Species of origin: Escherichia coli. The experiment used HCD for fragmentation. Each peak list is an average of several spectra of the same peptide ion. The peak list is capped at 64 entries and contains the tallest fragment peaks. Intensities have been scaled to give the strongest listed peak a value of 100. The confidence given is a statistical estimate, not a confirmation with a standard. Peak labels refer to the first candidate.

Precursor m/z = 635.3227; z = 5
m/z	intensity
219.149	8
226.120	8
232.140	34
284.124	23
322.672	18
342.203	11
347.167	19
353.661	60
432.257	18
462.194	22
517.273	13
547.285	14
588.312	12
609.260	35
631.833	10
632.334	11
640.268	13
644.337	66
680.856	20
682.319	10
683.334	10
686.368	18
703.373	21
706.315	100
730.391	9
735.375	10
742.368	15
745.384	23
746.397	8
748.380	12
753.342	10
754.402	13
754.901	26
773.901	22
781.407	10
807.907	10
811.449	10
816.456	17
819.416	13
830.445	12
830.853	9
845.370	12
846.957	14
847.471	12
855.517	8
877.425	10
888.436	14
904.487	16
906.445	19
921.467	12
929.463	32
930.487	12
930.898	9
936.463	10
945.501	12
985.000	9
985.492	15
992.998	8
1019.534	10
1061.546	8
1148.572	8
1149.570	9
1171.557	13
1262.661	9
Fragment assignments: 232.140 y2, 347.167 y3, 462.194 y4, 609.260 y5, 706.315 y6, 353.661 y6++, 985.000 y20++, 748.380 b6, 819.416 b7, 906.445 b8, 1019.534 b9, 226.120 b2-NH3, 888.436 b8-H2O, 985.492 y20++ M+1
Leading candidate: NKFNMLASIGQGAGGLLLAGHTDTVPFDDGR (probable, 90%)
PTMs: none | Chemical formula: C138H218N40O44S | Monoisotopic mass: 3171.5771 Da | Matched intensity: 34% | Species: Escherichia coli | Residues the ladder does not order: N1-L6, G10-Q11, G12-V25, G30-R31